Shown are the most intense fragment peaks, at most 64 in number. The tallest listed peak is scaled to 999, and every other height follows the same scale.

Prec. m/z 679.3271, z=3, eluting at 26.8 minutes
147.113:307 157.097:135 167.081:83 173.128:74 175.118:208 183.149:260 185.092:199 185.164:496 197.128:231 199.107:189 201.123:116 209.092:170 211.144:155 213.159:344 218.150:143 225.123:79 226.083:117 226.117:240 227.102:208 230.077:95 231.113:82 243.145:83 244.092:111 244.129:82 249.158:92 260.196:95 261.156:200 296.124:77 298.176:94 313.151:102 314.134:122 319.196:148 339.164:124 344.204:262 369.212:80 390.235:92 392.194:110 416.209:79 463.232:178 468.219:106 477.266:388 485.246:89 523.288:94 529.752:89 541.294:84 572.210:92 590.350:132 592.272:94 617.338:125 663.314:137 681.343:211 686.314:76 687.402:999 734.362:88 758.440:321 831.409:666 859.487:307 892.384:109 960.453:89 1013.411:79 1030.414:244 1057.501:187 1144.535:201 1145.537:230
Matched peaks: 147.113 y_1 | 201.123 y_2-NH3 | 218.150 y_2 | 226.117 b_2-NH3 | 243.145 b_2 | 244.129 internal ATA | 298.176 internal PIS | 319.196 y_3 | 344.204 y_7^2+ | 369.212 internal APIS | 390.235 y_4 | 468.219 b_5-NH3 | 477.266 y_5 | 485.246 b_5 | 541.294 internal PISATA | 590.350 y_6 | 686.314 b_8 | 687.402 y_7 | 758.440 y_8 | 859.487 y_9 | 1030.414 b_11
Match: NKGNAGGSNDDFTAPISATAK 0.99
Mods: none; Chemical formula: C84H134N26O33; Error: -0.6 ppm; Intensity explained: 39%; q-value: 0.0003; Organism: Saccharomyces cerevisiae; Neutral mass: 2034.959 Da; Order not fixed by the main ion series: N1-K2, G3-A5, G6-S8, N9-D11

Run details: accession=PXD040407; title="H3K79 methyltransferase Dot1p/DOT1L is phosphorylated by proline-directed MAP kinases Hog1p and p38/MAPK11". Organism: Saccharomyces cerevisiae. Experimental condition: material: purified Dot1p protein (gel band). Protein digestion was performed with trypsin. Run on Q Exactive HF.